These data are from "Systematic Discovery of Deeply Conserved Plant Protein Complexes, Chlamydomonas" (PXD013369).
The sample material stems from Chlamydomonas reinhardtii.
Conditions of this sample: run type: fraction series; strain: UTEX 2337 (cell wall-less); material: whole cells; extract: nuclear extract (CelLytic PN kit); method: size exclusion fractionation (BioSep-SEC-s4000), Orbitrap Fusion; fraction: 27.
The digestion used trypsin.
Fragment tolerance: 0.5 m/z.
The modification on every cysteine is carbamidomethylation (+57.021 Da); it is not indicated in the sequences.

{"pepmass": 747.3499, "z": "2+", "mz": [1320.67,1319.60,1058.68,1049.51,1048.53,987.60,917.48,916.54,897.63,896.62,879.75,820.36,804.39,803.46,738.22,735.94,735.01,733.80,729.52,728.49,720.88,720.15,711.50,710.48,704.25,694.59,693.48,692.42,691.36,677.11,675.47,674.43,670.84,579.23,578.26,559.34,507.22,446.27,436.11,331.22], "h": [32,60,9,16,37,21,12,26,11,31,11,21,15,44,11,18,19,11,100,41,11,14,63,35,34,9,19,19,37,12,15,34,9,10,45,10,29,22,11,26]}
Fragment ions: {"331.22": "y3", "436.11": "b3", "446.27": "y4", "507.22": "b4", "559.34": "y5", "578.26": "b5", "579.23": "b5 iso1", "674.43": "y6", "675.47": "y6 iso1", "691.36": "b6", "692.42": "b6 iso1", "738.22": "precursor-H2O²⁺", "803.46": "y7", "804.39": "y7 iso1", "820.36": "b7", "916.54": "y8", "917.48": "y8 iso1", "987.60": "y9", "1048.53": "b9", "1049.51": "b9 iso1", "1058.68": "y10", "1319.60": "b12", "1320.67": "y12"}
Sequences that fit:
  [Acetyl]-MDFAALEDIDGVR (prob. 0.99)
Elemental formula: C64H100N16O23S
Monoisotopic mass: 1492.6868 Da
Bonds covered: 10 of 12
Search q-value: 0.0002
Protein: Protein transport protein SEC23 (CHLRE_03g180850v5, A8JH39)
Protein positions: 1-13
Protein's organism: Chlamydomonas reinhardtii
Measured neutral mass: 1492.685 Da
Residues the ladder does not order: D2-F3, G11-V12